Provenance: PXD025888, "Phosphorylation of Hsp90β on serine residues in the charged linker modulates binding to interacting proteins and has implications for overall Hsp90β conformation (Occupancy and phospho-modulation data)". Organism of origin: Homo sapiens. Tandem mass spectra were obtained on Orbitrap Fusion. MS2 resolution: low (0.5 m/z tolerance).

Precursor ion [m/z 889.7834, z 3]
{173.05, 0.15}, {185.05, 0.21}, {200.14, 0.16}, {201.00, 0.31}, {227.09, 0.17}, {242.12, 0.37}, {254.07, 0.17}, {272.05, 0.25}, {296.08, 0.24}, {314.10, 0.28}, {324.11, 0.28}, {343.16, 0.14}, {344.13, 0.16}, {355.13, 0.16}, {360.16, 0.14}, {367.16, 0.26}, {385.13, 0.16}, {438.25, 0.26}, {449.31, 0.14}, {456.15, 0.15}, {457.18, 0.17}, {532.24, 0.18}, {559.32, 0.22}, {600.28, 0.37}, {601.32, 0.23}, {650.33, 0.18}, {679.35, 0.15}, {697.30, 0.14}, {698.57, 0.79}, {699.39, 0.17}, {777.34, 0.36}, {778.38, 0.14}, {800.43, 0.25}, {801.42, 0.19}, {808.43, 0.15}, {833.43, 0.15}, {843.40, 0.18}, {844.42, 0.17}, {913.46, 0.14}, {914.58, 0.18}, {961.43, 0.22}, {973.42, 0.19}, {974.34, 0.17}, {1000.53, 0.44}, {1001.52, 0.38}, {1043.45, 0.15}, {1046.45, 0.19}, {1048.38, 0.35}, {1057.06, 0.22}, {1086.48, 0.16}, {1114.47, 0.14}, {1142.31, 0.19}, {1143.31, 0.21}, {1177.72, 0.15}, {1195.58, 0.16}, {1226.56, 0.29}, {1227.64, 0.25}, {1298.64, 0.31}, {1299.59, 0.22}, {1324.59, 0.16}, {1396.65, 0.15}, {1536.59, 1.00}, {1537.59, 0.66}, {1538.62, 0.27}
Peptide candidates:
1. EPPPEFEFIADPPSISAFDLDVVK[+8.0142], probability 99%
Elemental formula: C119[13C]6H183N23[15N]2O39 | Theoretical neutral mass: 2666.3247 Da | Precursor error: +1.4 ppm | Bond coverage: 11 of 23 | Taxon: Homo sapiens | Residues whose order the peaks leave open: E1-P2, P4-F6, E7-F8, A10-D11, P13-S14, I15-S16, F18-V22, V23-K24
Peak identities: {"254.07": "y2", "843.40": "y7", "914.58": "y8", "1114.47": "y10", "1298.64": "y12", "650.33": "y12(2+)", "698.57": "y13(2+)", "227.09": "b2", "324.11": "b3", "697.30": "b6", "973.42": "b8", "1086.48": "b9", "777.34": "b14(2+)", "532.24": "b5-H2O", "296.08": "a3", "679.35": "y6-NH3 or b6-H2O", "1299.59": "y12+i"}